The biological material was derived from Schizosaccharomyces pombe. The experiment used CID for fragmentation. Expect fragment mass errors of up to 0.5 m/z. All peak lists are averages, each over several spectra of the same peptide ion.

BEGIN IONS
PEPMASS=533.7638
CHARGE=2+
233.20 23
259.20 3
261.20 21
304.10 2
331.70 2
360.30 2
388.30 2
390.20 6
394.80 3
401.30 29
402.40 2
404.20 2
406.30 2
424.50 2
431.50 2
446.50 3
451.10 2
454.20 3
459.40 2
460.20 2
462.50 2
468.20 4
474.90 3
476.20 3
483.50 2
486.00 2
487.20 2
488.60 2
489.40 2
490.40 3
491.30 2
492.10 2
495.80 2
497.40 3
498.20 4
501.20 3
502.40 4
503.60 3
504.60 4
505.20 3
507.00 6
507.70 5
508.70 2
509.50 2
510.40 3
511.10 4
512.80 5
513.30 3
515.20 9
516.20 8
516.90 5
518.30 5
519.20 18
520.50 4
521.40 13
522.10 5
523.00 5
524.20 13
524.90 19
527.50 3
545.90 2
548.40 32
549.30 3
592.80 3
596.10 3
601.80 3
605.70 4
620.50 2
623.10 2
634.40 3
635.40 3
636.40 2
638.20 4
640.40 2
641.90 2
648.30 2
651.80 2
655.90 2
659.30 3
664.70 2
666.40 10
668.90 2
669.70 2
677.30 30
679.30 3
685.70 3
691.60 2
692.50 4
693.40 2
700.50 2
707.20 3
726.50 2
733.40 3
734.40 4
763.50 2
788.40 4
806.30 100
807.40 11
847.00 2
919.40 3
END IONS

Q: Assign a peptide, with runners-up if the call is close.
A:
- FLEEFPER (99%)

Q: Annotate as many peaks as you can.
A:
- 401.30: y3
- 548.40: y4
- 677.30: y5
- 806.30: y6
- 919.40: y7
- 261.20: b2
- 390.20: b3
- 519.20: b4
- 666.40: b5
- 659.30: y5-H2O
- 788.40: y6-H2O
- 501.20: b4-H2O
- 233.20: a2
- 524.90: precursor-H2O++
- 402.40: y3 isotope
- 549.30: y4 isotope
- 807.40: y6 isotope

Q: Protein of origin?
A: Pheromone-processing carboxypeptidase kex1 (kex1, O60123), residues 157 to 164.

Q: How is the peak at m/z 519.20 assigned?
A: m/z 519.20 corresponds to b4, i.e. the first 4 residues (FLEE), charge 1+.

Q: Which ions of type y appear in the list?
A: y3, y4, y5, y6 and y7.

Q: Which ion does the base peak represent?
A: You are looking at y6 at m/z 806.30, which corresponds to the last 6 residues (EEFPER), charge 1+.